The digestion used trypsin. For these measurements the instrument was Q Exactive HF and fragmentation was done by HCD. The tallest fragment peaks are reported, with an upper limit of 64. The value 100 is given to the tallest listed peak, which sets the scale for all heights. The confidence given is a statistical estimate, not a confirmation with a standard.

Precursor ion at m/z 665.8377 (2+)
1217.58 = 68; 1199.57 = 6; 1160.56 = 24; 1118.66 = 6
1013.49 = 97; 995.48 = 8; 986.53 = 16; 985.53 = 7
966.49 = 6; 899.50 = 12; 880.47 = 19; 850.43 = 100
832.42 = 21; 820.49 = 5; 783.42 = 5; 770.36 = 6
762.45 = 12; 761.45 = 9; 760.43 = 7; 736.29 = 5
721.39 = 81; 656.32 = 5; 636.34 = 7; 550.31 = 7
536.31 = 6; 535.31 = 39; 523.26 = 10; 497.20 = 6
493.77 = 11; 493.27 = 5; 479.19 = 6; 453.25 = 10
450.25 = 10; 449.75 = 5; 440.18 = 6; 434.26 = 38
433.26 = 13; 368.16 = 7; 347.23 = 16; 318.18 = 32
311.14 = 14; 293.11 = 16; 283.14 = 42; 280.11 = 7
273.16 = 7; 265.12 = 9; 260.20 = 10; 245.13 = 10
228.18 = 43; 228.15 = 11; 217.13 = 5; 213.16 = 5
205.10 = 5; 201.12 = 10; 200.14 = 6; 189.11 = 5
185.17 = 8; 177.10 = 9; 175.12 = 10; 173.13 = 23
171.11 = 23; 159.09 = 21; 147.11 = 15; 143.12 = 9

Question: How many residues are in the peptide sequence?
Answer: Its length is 11 residues.

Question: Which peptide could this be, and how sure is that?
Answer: LGFYEWTSSLK, probability 99%

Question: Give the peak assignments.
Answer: 143.12 a2, 147.11 y1, 159.09 imm. W, 171.11 b2, 173.13 internal SL-CO, 177.10 internal GF-CO, 201.12 internal SL, 205.10 internal GF, 260.20 y2, 265.12 internal YE-CO, 283.14 internal FY-CO, 293.11 internal YE, 311.14 internal FY, 318.18 b3, 347.23 y3, 368.16 internal GFY, 434.26 y4, 440.18 internal FYE, 479.19 internal YEW, 497.20 internal GFYE, 535.31 y5, 721.39 y6, 832.42 y7-H2O, 850.43 y7, 995.48 y8-H2O, 1013.49 y8, 1160.56 y9, 1199.57 y10-H2O, 1217.58 y10

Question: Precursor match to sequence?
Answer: Calculated m/z: 665.8375; error: +0.3 ppm.

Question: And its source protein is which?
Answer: Alpha-galactosidase (GLA, A0A9L0SJG7), residues 453 to 463.

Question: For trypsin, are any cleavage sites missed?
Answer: It has none.

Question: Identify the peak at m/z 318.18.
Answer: m/z 318.18 is identified as b3, representing the first 3 residues (LGF), charge 1+.